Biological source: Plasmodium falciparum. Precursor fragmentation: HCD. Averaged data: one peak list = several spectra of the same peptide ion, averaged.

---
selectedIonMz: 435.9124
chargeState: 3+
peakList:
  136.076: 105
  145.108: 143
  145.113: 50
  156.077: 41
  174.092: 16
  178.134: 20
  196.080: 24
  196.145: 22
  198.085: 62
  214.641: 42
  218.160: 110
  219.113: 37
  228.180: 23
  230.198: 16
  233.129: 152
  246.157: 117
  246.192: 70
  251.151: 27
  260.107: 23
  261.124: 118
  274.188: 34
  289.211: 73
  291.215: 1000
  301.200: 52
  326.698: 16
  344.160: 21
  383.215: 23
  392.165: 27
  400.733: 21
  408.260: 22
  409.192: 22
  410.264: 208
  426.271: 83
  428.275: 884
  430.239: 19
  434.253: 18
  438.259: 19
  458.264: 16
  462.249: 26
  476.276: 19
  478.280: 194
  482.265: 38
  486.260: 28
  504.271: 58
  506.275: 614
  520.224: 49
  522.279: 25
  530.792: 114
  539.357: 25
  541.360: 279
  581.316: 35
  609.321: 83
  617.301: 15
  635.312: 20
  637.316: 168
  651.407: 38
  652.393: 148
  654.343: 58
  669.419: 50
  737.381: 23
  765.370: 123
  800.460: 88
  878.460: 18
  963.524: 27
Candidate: (itraq4)-TPYMQLHK(itraq4) (high, 99%)
Modifications: an iTRAQ 4-plex tag on the N-terminus and an iTRAQ 4-plex tag on K8; Calculated mass: 1304.7155 Da; Intensity explained: 83%; Bond coverage: 7 of 7; Order taken from the database: none
Identified fragments: 291.215: y1, 428.275: y2, 214.641: y2 2+, 541.360: y3, 669.419: y4, 800.460: y5, 400.733: y5 2+, 963.524: y6, 482.265: y6 2+, 530.792: y7 2+, 246.157: b1, 506.275: b3, 637.316: b4, 765.370: b5, 878.460: b6, 274.188: y1-NH3, 410.264: y2-H2O, 651.407: y4-H2O, 652.393: y4-NH3, 326.698: y4-NH3 2+, 522.279: y7-NH3 2+, 218.160: a1, 478.280: a3, 609.321: a4, 737.381: a5, 430.239: parent-NH3 3+, 233.129: internal PY-CO, 251.151: internal LH, 260.107: internal MQ, 261.124: internal PY, 392.165: internal PYM, 520.224: internal PYMQ, 136.076: imm(Y), 145.108: intact tag